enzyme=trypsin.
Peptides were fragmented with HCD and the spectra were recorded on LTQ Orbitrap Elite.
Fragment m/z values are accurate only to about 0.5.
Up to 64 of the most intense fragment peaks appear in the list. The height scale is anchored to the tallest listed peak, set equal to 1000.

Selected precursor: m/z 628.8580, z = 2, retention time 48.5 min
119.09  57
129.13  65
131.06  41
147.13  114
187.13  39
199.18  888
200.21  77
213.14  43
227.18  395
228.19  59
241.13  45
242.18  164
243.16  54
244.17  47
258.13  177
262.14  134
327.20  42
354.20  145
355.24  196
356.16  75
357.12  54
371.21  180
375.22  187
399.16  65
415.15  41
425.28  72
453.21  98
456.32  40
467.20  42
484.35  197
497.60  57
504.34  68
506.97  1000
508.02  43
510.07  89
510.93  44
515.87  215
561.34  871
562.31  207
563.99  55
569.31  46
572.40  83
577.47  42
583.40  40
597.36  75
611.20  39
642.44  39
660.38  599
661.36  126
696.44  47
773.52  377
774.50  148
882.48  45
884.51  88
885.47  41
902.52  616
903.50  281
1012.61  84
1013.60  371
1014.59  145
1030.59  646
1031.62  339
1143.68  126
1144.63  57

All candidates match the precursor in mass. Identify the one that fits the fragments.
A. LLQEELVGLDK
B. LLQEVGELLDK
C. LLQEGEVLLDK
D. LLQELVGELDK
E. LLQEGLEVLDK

Selected: D, LLQELVGELDK.

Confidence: very strong, 99%
What each peak is: y1-H2O at 129.13 | y1 at 147.13 | a2 at 199.18 | b2 at 227.18 | y2 at 262.14 | a3 at 327.20 | b3 at 355.24 | y3 at 375.22 | a4 at 456.32 | b4-NH3 at 467.20 | b4 at 484.35 | y4 at 504.34 | y9-H2O++ at 506.97 | y9++ at 515.87 | y5 at 561.34 | y5 iso1 at 562.31 | y10++ at 572.40 | b5 at 597.36 | y6-H2O at 642.44 | y6 at 660.38 | y6 iso1 at 661.36 | b6 at 696.44 | y7 at 773.52 | y7 iso1 at 774.50 | b8 at 882.48 | y8-H2O at 884.51 | y8 at 902.52 | y8 iso1 at 903.50 | y9-H2O at 1012.61 | y9-NH3 at 1013.60 | y9-NH3 iso1 at 1014.59 | y9 at 1030.59 | y9 iso1 at 1031.62 | y10 at 1143.68 | y10 iso1 at 1144.63